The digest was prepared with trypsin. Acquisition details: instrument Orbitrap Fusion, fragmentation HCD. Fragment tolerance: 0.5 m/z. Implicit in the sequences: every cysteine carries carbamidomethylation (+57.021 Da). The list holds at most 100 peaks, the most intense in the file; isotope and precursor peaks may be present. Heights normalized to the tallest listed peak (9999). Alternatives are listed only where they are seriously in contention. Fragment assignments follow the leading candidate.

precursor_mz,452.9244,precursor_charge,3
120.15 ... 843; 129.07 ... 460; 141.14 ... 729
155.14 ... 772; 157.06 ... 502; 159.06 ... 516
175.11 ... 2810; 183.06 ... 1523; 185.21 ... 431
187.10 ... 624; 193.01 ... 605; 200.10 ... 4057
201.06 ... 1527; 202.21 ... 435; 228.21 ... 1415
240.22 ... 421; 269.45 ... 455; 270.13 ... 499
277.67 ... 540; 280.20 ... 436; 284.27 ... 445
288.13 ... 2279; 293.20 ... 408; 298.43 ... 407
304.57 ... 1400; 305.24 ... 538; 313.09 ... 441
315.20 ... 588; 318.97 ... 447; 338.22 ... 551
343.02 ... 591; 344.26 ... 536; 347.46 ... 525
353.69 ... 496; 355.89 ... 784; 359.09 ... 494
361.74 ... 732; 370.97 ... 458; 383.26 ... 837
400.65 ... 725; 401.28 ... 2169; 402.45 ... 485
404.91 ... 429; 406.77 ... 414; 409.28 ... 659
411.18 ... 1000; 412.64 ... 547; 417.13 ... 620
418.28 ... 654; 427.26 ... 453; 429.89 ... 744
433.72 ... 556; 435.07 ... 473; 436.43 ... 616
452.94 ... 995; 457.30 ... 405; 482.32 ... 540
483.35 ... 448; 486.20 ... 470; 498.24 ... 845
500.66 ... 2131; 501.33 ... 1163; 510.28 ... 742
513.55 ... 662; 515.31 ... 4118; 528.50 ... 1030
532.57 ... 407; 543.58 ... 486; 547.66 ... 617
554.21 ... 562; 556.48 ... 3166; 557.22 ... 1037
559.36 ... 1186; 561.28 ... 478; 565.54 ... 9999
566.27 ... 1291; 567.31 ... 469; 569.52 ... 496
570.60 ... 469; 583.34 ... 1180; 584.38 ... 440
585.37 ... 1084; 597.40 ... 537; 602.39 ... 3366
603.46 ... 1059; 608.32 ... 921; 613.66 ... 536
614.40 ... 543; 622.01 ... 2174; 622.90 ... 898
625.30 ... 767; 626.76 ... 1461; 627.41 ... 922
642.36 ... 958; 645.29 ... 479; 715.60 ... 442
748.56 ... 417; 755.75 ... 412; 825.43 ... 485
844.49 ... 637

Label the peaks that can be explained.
{"175.11": "y1", "288.13": "y2", "401.28": "y3", "515.31": "y4", "602.39": "y5", "844.49": "y7", "500.66": "y8^2", "565.54": "y9^2", "622.01": "y10^2", "228.21": "b2", "642.36": "b5", "383.26": "y3-H2O", "585.37": "y5-NH3", "556.48": "y9-H2O^2", "200.10": "a2", "402.45": "y3 isotope", "603.46": "y5 isotope"}

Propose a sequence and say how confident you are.
NLEREISNLIR [secure, 99%]

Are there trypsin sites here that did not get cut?
Cleavage was missed after R4, for a total of 1.